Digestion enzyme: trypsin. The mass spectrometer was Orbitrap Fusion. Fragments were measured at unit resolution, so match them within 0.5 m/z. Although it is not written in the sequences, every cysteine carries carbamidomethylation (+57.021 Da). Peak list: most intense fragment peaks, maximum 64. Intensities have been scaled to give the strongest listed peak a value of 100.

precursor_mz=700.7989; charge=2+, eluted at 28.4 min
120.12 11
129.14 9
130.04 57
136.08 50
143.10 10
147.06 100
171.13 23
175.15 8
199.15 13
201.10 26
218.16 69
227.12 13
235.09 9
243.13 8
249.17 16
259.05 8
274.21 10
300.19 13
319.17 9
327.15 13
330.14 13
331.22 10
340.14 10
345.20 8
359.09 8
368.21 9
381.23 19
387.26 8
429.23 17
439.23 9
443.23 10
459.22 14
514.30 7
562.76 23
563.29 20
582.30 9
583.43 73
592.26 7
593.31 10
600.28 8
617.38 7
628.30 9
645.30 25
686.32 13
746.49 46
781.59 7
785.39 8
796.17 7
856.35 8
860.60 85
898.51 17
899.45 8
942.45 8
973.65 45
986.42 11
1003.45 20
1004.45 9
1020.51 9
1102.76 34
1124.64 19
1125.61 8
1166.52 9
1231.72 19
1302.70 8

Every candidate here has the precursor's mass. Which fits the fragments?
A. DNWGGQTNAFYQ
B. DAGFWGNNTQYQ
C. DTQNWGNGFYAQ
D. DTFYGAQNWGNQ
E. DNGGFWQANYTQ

Selected: C, DTQNWGNGFYAQ.

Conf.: near certain
Matched peaks: 120.12 [immonium F]; 129.14 [y1-H2O+]; 130.04 [y1-NH3+]; 136.08 [immonium Y]; 147.06 [y1+]; 199.15 [b2-H2O+]; 201.10 [y2-NH3+]; 218.16 [y2+]; 327.15 [b3-H2O+]; 345.20 [b3+]; 381.23 [y3+]; 459.22 [b4+]; 617.38 [a5+]; 628.30 [b5-NH3+]; 645.30 [b5+]; 856.35 [b8-NH3+]; 942.45 [y8+]; 1003.45 [b9-NH3+]; 1004.45 [b9-NH3+ isotope]; 1020.51 [b9+]; 1166.52 [b10-NH3+]